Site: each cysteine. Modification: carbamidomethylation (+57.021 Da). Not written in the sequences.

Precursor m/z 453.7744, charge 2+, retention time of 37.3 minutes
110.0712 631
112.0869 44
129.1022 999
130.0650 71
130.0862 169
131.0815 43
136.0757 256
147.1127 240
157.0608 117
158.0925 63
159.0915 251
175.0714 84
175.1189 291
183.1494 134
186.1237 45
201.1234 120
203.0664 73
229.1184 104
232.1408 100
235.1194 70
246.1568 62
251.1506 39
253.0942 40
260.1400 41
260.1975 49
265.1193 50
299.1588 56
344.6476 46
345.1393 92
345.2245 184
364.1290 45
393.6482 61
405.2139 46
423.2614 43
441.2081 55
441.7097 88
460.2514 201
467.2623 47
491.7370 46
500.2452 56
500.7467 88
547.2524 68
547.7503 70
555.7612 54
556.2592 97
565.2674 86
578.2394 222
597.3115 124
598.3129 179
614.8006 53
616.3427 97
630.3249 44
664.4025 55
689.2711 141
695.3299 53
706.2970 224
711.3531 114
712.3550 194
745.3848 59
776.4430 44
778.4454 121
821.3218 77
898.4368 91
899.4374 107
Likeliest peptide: KNLQYIK
Assignment confidence: probable
Mods: none; Elemental formula: C42H71N11O11; Calculated mass: 905.5335 Da; Precursor mass error: +0.9 ppm; Intensity explained: 26%; Precursor neutral mass: 905.534 Da
Fragment assignments:
| m/z | ion |
|---|---|
| 129.1022 | y1-H2O+ |
| 130.0862 | y1-NH3+ |
| 136.0757 | imm Y |
| 147.1127 | y1+ |
| 260.1975 | y2+ |
| 423.2614 | y3+ |
| 467.2623 | b4-NH3+ |
| 630.3249 | b5-NH3+ |
| 664.4025 | y5+ |
| 778.4454 | y6+ |

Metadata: Protein digestion was performed with trypsin. Spectra were recorded on Orbitrap Exploris 480 using HCD fragmentation.